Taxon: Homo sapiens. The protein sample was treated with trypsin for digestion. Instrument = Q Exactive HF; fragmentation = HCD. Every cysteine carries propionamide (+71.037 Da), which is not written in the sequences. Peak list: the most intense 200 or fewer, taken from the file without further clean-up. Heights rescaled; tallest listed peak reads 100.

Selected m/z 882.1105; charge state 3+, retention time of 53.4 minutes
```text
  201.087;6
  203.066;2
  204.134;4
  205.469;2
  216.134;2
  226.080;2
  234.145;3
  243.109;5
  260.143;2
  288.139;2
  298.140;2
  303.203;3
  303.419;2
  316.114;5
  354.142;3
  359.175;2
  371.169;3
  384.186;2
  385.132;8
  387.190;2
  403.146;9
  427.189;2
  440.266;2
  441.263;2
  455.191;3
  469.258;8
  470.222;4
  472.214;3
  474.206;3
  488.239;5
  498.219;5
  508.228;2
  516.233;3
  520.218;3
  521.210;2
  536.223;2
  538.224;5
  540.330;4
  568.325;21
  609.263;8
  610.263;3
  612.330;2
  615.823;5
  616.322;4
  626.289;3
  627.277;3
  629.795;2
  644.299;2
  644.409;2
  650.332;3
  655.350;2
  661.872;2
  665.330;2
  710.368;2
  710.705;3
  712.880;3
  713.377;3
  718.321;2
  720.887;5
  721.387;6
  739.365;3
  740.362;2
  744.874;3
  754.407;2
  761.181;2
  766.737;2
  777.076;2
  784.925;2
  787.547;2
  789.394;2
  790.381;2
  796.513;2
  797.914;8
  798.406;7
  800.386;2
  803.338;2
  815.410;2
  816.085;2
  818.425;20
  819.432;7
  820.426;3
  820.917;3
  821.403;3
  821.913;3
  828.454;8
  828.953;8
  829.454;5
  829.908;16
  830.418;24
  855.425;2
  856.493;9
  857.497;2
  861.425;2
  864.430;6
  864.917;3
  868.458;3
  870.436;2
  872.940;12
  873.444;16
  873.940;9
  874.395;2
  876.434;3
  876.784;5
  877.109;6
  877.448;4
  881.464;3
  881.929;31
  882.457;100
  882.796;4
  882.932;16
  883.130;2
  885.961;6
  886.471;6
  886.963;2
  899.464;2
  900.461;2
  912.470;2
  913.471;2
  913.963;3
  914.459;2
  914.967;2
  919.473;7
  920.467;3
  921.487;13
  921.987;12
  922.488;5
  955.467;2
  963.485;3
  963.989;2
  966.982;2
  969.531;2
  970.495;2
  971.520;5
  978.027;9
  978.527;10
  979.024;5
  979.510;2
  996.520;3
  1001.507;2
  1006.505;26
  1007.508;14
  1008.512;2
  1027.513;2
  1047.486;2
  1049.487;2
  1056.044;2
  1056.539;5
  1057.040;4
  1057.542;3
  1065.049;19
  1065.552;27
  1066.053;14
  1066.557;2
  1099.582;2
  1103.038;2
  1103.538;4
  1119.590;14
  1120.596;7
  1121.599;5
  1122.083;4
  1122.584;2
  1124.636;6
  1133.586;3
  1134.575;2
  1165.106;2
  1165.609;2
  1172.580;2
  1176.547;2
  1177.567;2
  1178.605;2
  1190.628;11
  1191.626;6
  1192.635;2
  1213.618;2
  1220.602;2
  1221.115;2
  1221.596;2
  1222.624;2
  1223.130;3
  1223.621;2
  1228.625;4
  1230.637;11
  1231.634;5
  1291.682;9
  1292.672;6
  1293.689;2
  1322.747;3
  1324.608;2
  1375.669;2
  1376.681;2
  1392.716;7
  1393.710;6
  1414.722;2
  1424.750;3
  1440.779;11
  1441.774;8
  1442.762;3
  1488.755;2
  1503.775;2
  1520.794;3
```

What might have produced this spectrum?
AEDSICLADSKPLPHQNVTNHVGK
Confidence: almost certain, 99%

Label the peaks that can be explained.
201.087 is b2, 204.134 is y2, 303.203 is y3, 316.114 is b3, 359.175 is internal CLA, 385.132 is b4-H2O, 387.190 is internal LADS, 403.146 is b4, 440.266 is y4, 474.206 is internal CLAD, 488.239 is a5, 498.219 is b5-H2O, 516.233 is b5, 615.823 is y11(2+), 616.322 is y11(2+) 13C, 655.350 is y6, 720.887 is y13(2+), 721.387 is y13(2+) 13C, 754.407 is y7, 777.076 is y21(3+), 784.925 is y14(2+), 828.454 is y15(2+), 828.953 is y15(2+) 13C, 829.454 is y15(2+) 13C2, 868.458 is y8, 874.395 is b8, 876.434 is precursor-NH3(3+), 885.961 is y16(2+), 912.470 is y17-H2O(2+), 921.487 is y17(2+), 921.987 is y17(2+) 13C, 922.488 is y17(2+) 13C2, 969.531 is y18-NH3(2+), 978.027 is y18(2+), 978.527 is y18(2+) 13C, 979.024 is y18(2+) 13C2, 979.510 is y9-NH3, 996.520 is y9, 1056.044 is y19-H2O(2+), 1056.539 is y19-NH3(2+), 1057.040 is y19-NH3(2+) 13C, 1057.542 is y19-NH3(2+) 13C2, 1065.049 is y19(2+), 1065.552 is y19(2+) 13C, 1066.053 is y19(2+) 13C2, 1066.557 is y19(2+) 13C3, 1103.038 is b20(2+), 1103.538 is b20(2+) 13C, 1133.586 is y10, 1165.106 is y21(2+), 1165.609 is y21(2+) 13C, 1213.618 is y11-NH3, 1222.624 is y22(2+), 1223.130 is y22(2+) 13C, 1223.621 is y22(2+) 13C2, 1230.637 is y11, 1231.634 is y11 13C, 1440.779 is y13, 1441.774 is y13 13C